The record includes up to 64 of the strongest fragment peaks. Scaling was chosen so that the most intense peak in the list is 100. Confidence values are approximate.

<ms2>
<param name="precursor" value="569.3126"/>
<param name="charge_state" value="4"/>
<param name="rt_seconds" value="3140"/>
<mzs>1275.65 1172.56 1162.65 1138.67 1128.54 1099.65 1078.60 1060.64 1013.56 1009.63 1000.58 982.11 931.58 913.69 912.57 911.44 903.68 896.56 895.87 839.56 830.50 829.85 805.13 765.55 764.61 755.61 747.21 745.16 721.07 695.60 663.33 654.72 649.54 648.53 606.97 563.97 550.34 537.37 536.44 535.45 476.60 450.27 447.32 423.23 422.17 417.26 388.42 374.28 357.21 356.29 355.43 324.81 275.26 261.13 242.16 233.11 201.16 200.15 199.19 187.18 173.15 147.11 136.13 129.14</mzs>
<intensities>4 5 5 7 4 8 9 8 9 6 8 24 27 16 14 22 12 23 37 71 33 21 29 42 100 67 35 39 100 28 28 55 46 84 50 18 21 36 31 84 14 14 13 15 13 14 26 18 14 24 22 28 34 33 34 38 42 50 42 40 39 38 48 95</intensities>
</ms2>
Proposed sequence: AQIHQFREDSLDSVLFLKK (high)
Theoretical neutral mass: 2273.2168 Da
Explained intensity: 45%
Bonds covered: 11 of 18
Species: Homo sapiens
Neutral mass: 2273.221 Da
Matched peaks: 147.11 = y1 | 275.26 = y2 | 388.42 = y3 | 535.45 = y4 | 648.53 = y5 | 324.81 = y5++ | 374.28 = y6++ | 200.15 = b2 | 450.27 = b4 | 606.97 = b10++ | 663.33 = b11++ | 721.07 = b12++ | 764.61 = b13++ | 1000.58 = b17++ | 129.14 = y1-H2O | 931.58 = y8-H2O | 805.13 = b14-H2O++ | 550.34 = a5 | 536.44 = y4 isotope | 649.54 = y5 isotope

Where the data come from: The sample was taken from Homo sapiens. Sample conditions: strain: HEK; material: cell lysate; extract: GFP-Trap immunoprecipitation, on-bead trypsin/LysC digest; time: 2 days after transfection. The enzyme used for digestion was trypsin. Tandem mass spectra were obtained on Orbitrap Fusion by means of HCD fragmentation. Fragments were measured at unit resolution, so match them within 0.5 m/z.